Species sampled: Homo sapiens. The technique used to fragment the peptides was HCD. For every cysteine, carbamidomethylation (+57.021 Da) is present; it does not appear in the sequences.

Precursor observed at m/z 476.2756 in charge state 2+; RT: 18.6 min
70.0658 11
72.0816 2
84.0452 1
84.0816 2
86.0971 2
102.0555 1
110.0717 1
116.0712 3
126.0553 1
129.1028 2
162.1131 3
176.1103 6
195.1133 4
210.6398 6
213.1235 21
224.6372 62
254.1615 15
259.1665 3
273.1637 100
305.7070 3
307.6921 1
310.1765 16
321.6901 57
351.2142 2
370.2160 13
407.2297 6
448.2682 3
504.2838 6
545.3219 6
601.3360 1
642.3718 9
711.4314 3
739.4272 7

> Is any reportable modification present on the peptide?
The answer is no.

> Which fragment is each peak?
ion	m/z
y1	116.0712
y2	213.1235
y3	310.1765
y4	407.2297
y5	504.2838
y6	601.3360
b2	254.1615
b3	351.2142
b4	448.2682
b4²⁺	224.6372
b5	545.3219
b5²⁺	273.1637
b6	642.3718
b6²⁺	321.6901
b7	739.4272
b7²⁺	370.2160
y2-H2O	195.1133
a7	711.4314
immonium P	70.0658

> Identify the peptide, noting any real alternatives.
{"PRPPPPPPP": "85%", "RPPPPPPPP": "15%"}

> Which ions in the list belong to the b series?
b2, b3, b4, b5, b6 and b7.

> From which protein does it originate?
Serine/threonine-protein kinase LMTK3 (LMTK3, Q96Q04), residues 417 to 425 (shared; other genes: 3).

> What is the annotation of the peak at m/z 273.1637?
The peak at m/z 273.1637 is the ion b5²⁺, which here means the first 5 residues (PRPPP), charge 2+.